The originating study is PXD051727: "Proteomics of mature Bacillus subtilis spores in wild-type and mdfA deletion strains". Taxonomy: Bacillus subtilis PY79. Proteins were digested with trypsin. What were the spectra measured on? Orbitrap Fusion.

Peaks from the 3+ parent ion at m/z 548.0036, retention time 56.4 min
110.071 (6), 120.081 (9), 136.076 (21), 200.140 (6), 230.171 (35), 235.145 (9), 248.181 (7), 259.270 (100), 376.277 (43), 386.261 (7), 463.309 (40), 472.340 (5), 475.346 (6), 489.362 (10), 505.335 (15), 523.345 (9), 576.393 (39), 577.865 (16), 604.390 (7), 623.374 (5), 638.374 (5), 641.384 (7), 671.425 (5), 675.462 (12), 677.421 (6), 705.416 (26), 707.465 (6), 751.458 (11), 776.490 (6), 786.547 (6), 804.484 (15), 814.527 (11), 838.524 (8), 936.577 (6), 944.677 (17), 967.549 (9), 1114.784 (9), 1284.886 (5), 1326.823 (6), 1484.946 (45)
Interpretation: FK(+229.16)AEVYVLSK(+229.16)
Estimated probability: 99%
Modifications: a TMT 6/10/11-plex tag on K2 and a TMT 6/10/11-plex tag on K10
Chemical formula: C73[13C]8H130N14[15N]2O19
Intensity explained: 46%
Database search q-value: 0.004
Species: Bacillus subtilis
Precursor neutral mass: 1640.989 Da
Fragment ions:
120.08,imm(F)
136.08,imm(Y)
230.17,whole tag
376.28,y1
463.31,y2
505.34,b2
576.39,y3
675.46,y4
677.42,a4
705.42,b4
776.49,a5
804.48,b5
838.52,y5
967.55,b6